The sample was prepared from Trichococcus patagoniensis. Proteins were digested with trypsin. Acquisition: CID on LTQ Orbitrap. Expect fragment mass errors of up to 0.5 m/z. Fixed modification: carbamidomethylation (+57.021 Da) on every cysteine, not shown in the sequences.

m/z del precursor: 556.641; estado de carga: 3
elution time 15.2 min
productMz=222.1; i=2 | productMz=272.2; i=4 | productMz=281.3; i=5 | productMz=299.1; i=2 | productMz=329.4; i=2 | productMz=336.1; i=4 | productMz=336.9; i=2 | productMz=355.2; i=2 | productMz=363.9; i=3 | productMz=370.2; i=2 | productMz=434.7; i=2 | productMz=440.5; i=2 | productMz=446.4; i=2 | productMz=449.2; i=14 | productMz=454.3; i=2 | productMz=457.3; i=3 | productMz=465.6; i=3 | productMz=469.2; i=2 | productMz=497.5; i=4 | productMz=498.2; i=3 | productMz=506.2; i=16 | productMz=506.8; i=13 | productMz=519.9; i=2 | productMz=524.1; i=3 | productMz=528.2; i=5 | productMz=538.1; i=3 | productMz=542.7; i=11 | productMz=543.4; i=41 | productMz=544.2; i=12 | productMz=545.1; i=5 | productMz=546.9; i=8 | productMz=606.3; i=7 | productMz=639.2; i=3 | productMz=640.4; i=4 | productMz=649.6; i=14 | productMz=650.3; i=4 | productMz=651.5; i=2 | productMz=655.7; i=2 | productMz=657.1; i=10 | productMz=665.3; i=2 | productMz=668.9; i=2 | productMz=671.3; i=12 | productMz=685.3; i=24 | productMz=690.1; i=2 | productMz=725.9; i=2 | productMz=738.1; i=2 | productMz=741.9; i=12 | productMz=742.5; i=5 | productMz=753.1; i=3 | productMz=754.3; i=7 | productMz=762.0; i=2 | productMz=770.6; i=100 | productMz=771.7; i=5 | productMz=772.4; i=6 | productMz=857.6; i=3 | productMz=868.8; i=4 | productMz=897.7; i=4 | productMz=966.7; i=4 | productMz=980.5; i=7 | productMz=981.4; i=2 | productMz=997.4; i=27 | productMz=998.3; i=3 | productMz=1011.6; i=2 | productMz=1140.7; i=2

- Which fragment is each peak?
  y5 = 543.4 | y6 +K = 671.3 | y8++ +PE = 449.2 | y9 +N = 1011.6 | y9++ = 506.2 | y10 +E = 1140.7 | y11++ +A = 606.3 | y12++ +S = 649.6 | y13++ +A = 685.3 | y14++ +I = 741.9 | y15++ +G = 770.6 | b3 +KGI = 299.1 | b4 +A = 370.2 | b6 +SA = 528.2 | b7 +E = 657.1 | b9++ +NP = 434.7 | b10 +E = 997.4 | b7-H2O = 639.2 | y5 isotope = 544.2 | b10 isotope = 998.3

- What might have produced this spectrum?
  KGIASAENPEKPLTGR (99%)

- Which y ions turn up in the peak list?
  y5, y6, y8, y9, y10, y11, y12, y13, y14 and y15.

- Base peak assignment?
  What appears at m/z 770.6 is y15++, namely the last 15 residues (GIASAENPEKPLTGR), charge 2+.